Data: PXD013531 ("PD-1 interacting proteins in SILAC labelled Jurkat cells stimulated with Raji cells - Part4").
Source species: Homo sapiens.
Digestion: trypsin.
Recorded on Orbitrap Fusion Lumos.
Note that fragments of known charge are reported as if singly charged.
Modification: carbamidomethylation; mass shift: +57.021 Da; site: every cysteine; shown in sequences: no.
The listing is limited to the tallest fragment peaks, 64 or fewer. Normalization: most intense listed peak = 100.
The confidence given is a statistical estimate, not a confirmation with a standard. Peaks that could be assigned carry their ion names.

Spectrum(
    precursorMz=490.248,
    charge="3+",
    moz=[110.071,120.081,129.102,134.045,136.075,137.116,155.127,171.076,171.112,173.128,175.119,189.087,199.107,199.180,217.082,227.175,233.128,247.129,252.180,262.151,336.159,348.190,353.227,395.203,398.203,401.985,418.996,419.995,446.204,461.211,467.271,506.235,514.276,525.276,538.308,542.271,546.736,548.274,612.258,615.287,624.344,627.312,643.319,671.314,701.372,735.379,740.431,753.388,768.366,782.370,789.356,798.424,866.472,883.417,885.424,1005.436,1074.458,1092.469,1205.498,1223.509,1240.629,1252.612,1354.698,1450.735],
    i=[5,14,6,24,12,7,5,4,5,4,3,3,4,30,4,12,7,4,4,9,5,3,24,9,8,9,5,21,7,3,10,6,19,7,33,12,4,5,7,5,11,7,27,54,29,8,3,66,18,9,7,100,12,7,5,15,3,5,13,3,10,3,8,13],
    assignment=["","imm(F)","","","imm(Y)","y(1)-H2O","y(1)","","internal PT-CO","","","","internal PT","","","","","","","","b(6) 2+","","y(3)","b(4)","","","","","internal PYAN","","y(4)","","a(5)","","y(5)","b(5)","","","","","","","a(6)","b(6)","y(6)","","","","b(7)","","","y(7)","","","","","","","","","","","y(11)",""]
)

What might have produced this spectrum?
GGNR[Label:13C(6)15N(4)]FEPYANPTK[Label:13C(6)15N(2)]
Confidence: 99%